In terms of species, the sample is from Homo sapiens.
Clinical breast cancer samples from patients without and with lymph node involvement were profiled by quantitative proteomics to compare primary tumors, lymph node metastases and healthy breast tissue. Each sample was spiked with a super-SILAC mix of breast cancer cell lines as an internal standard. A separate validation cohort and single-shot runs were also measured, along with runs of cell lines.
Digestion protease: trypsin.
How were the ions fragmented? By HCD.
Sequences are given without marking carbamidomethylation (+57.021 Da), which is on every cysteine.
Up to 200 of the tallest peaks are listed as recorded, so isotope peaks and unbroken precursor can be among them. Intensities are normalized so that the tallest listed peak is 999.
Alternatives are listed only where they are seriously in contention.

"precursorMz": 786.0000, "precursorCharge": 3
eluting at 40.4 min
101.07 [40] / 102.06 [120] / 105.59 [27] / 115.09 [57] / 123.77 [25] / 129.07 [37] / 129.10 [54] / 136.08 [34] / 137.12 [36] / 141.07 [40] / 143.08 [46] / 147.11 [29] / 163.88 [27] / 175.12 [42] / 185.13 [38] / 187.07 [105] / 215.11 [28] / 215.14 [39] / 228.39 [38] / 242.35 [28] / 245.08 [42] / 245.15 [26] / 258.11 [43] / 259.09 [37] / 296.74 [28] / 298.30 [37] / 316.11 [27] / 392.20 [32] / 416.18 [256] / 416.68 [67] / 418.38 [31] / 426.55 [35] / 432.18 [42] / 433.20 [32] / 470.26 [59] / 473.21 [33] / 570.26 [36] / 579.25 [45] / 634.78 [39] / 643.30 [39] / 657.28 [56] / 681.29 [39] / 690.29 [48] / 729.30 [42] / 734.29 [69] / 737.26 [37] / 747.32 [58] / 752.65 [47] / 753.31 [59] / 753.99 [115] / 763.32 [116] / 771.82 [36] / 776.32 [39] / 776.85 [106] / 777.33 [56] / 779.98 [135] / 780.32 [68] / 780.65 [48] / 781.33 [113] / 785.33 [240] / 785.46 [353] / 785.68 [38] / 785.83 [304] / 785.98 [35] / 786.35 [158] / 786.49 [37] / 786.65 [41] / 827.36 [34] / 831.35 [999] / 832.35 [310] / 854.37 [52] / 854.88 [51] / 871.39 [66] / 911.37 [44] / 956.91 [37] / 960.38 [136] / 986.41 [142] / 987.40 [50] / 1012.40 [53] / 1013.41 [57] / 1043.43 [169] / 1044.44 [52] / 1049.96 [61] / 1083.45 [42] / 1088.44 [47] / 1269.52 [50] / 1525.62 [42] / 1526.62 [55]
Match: ADAGEDRVGDGPQQEPGEDEER
Probability: 99%
Modified residues: none
Molecular formula: C92H142N30O43
Calculated monoisotopic mass: 2354.9847 Da
Precursor error: -2.8 ppm
Bonds covered: 13 of 21
Order not fixed by the main ion series: A1-D2, G4-E5, D6-V8, P12-Q13, G17-D19
Interpreted peaks:
| m/z | ion |
|---|---|
| 175.12 | y1 |
| 433.20 | y3 |
| 734.29 | y6 |
| 831.35 | y7 |
| 416.18 | y7++ |
| 960.38 | y8 |
| 1088.44 | y9 |
| 657.28 | y11++ |
| 771.82 | y14++ |
| 956.91 | y17++ |
| 1049.96 | y19++ |
| 187.07 | b2 |
| 258.11 | b3 |
| 871.39 | b9 |
| 986.41 | b10 |
| 1043.43 | b11 |
| 634.78 | b13++ |
| 1525.62 | b15 |
| 763.32 | b15++ |
| 854.37 | b9-NH3 |
| 690.29 | b14-NH3++ |
| 129.07 | int. AG |
| 245.08 | int. ED |
| 259.09 | int. EE |
| 101.07 | immonium Q |
| 102.06 | immonium E |
| 416.68 | y7++ iso1 |
| 832.35 | y7 iso1 |
| 987.40 | b10 iso1 |
| 1044.44 | b11 iso1 |
| 1526.62 | b15 iso1 |